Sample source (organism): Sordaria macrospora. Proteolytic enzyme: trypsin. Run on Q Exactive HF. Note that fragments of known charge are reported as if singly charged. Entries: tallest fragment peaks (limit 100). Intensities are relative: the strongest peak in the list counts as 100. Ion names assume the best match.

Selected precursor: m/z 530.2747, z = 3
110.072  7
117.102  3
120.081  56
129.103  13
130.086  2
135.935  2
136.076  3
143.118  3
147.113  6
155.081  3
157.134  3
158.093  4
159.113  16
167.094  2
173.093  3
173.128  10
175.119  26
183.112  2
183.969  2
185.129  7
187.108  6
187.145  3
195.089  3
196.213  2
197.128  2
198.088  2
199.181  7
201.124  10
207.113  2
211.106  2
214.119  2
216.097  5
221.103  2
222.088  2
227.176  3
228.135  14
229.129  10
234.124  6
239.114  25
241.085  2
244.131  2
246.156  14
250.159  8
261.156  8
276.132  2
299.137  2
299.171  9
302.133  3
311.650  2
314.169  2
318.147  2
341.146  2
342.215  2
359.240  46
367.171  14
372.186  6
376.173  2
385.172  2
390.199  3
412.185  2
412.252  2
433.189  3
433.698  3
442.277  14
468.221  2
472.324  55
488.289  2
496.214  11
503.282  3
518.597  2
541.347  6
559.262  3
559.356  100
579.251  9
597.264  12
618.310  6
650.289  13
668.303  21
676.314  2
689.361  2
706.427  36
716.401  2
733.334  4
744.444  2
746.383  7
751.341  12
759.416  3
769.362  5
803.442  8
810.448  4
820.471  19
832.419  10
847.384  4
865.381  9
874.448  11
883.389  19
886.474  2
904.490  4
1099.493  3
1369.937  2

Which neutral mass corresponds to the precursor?
M = (m/z − 1.00728) × 3 = 1587.802 Da.

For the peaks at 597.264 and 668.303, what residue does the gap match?
Measured gap 71.039 versus residue mass 71.037: a match to alanine (A).

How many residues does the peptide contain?
It contains 14 residues.

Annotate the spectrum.
175.119 y(1) | 246.156 y(2) | 359.240 y(3) | 472.324 y(4) | 559.356 y(5) | 706.427 y(6) | 820.471 y(7) | 239.114 b(2) | 367.171 b(3) | 496.214 b(4) | 597.264 b(5) | 299.137 b(5)++ | 668.303 b(6) | 385.172 b(7)++ | 883.389 b(8) | 158.093 y(1)-NH3 | 229.129 y(2)-NH3 | 342.215 y(3)-NH3 | 541.347 y(5)-H2O | 803.442 y(7)-NH3 | 904.490 y(8)-NH3 | 221.103 b(2)-H2O | 579.251 b(5)-H2O | 650.289 b(6)-H2O | 751.341 b(7)-H2O | 376.173 b(7)-H2O++ | 865.381 b(8)-H2O | 433.189 b(8)-H2O++ | 1099.493 b(10)-H2O | 468.221 a(4) | 155.081 internal-TA-H2O | 157.134 internal-IA-CO | 173.093 internal-TA | 173.128 internal-SL-CO | 183.112 internal-SL-H2O | 185.129 internal-IA | 198.088 internal-TN-H2O | 199.181 internal-LI-CO | 201.124 internal-SL | 216.097 internal-TN | 227.176 internal-LI | 302.133 internal-ETA | 110.072 H immonium | 120.081 F immonium

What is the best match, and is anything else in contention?
  THQETATNFSLIAR [0.99]